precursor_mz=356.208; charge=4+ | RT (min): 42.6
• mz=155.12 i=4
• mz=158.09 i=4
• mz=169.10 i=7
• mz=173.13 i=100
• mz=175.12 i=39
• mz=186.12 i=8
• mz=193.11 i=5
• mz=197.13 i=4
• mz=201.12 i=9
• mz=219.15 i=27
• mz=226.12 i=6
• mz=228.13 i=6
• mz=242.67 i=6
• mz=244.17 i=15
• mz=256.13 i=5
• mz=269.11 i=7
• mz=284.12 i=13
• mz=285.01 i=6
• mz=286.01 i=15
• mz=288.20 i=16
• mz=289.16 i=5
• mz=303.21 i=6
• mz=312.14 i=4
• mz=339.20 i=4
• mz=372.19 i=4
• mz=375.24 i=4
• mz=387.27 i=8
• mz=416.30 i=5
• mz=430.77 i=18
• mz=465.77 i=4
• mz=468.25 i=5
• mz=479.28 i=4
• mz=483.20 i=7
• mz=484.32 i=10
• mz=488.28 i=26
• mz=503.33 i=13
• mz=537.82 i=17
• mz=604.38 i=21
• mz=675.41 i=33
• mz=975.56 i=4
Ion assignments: y1-NH3 (158.09), a2 (173.13), y1 (175.12), b2 (201.12), y2 (303.21), y3 (416.30), y7^2 (430.77), y8-H2O^2 (479.28), y8^2 (488.28), y4 (503.33), y9^2 (537.82), y5 (604.38), y6 (675.41), y8 (975.56)
Top candidate: SIFVDK[Carbamidomethyl]ATSLKR
ID confidence: 90%
Mods: carbamidomethylation on K6; Matched intensity: 59%; Protein match: Large ribosomal subunit protein uL22 (rplV, Q1LI42); Location: 73-84; Species: Cupriavidus metallidurans; Order not shown by the fragments: S1-I2

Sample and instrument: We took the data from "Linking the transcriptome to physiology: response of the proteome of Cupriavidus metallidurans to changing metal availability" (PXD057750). Sample source (organism): Cupriavidus metallidurans CH34. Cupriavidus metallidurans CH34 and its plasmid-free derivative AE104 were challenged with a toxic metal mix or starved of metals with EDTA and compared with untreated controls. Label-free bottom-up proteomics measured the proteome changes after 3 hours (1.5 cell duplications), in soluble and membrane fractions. Experimental condition: medium: Tris-buffered mineral salt medium with sodium gluconate. Peptides were produced with trypsin as the protease. The fragmentation method was HCD, and the measurements were made on Orbitrap Exploris 480.